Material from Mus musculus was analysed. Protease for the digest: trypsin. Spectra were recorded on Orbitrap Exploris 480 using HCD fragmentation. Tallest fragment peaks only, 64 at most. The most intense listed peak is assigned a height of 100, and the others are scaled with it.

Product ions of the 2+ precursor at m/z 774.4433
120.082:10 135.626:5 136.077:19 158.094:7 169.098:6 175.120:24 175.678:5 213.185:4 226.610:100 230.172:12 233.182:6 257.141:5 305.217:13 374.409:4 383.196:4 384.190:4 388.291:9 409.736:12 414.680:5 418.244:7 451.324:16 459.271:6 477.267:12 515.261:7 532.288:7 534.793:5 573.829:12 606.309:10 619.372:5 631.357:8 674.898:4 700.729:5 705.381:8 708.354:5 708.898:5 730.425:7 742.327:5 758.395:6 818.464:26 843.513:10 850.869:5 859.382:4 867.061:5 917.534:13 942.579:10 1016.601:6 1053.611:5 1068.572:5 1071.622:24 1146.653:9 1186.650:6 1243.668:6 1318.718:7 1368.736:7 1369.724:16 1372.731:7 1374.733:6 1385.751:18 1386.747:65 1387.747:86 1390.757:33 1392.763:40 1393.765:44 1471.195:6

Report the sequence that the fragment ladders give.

The neutral mass is 1546.872 Da for the 2+ precursor at m/z 774.4433.

Reading the y ions from the C-terminus, with water plus a proton (19.018) as the start:
y1 175.120: +156.102 = R
y ion 418.244: +243.124 = a gap that fits R + S (order open)
y ion 532.288: +114.044 = N
y ion 631.357: +99.069 = V
y ion 730.425: +99.068 = V
y ion 843.513: +113.088 = L/I
y ion 942.579: +99.066 = V
y ion 1071.622: +129.043 = E
y ion 1186.650: +115.028 = D
Going from the last y ion to the whole peptide (MH+): 361.23 = G with the terminal +304.21

The b ions, taken from the N-terminus, build up from a proton (1.007):
b2 477.267: +476.260 = a gap that fits D + G, after taking off the terminal +304.21 (order open)
b3 606.309: +129.042 = E
b4 705.381: +99.072 = V
b5 818.464: +113.083 = L/I
b6 917.534: +99.070 = V
b7 1016.601: +99.067 = V

What the steps support is [+304.2071]-GDEVLVVN<243.124>R; they leave the rest open. L is written for L/I.

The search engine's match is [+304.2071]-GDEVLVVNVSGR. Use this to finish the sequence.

243.124: VSG, 243.122 by calculation
The whole peptide comes to 1546.864 Da, against 1546.872 measured.

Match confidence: 0.99
Peaks accounted for: 175.120 (y1 +R), 418.244 (y4 +VSG), 532.288 (y5 +N), 631.357 (y6 +V), 730.425 (y7 +V), 843.513 (y8 +L), 942.579 (y9 +V), 1071.622 (y10 +E), 1186.650 (y11 +D), 477.267 (b2 +[+304.2071]-GD), 606.309 (b3 +E), 705.381 (b4 +V), 818.464 (b5 +L), 917.534 (b6 +V), 1016.601 (b7 +V), 158.094 (y1-NH3), 515.261 (y5-NH3), 1053.611 (y10-H2O), 305.217 (tag ion)